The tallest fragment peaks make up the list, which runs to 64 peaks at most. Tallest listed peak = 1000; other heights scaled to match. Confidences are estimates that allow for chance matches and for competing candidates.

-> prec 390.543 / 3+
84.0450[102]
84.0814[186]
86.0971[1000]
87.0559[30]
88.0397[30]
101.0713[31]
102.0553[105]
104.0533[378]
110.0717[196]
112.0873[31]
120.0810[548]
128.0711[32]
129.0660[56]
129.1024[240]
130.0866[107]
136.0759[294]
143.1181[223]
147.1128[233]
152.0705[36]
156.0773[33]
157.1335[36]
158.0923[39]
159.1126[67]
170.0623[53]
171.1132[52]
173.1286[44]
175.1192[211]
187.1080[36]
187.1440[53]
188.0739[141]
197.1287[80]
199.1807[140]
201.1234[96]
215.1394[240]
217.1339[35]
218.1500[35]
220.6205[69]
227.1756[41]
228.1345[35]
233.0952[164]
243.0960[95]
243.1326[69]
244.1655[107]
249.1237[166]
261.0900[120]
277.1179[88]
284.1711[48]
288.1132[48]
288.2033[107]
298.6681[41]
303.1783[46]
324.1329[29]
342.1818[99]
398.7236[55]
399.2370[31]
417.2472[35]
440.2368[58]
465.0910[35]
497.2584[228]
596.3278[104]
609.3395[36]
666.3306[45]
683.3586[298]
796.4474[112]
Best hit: MEILSVGHQR, probability 99%
PTMs: none | Molecular formula: C49H84N16O15S | Calculated mass: 1168.6023 Da | Explained intensity: 56% | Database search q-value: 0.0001 | Protein: RING-type domain-containing protein (rcs-1, A8WFJ8) | Position in protein: 229-238 | Precursor neutral mass: 1168.607 Da | Order not fixed by the main ion series: M1-E2
Fragment assignments: {"84.0450": "Imm-E-H2O", "86.0971": "Imm-L/I", "101.0713": "Imm-Q", "102.0553": "Imm-E", "104.0533": "Imm-M", "110.0717": "Imm-H", "112.0873": "Imm-R-NH3", "158.0923": "y1-NH3", "159.1126": "internal-SV-CO", "173.1286": "internal-LS-CO", "175.1192": "y1", "187.1080": "internal-SV", "199.1807": "internal-IL-CO", "201.1234": "internal-LS", "215.1394": "internal-EI-CO", "220.6205": "y3++", "227.1756": "internal-IL", "233.0952": "a2", "243.1326": "internal-EI", "261.0900": "b2", "298.6681": "y5++", "303.1783": "y2", "342.1818": "y6++", "398.7236": "y7++", "440.2368": "y3", "497.2584": "y4", "596.3278": "y5", "666.3306": "y6-NH3", "683.3586": "y6", "796.4474": "y7"}

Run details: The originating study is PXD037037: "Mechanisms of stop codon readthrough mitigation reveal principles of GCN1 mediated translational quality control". The study covers Caenorhabditis elegans and Homo sapiens. The digesting enzyme was trypsin. Note that the data were acquired on Q Exactive HF with HCD fragmentation.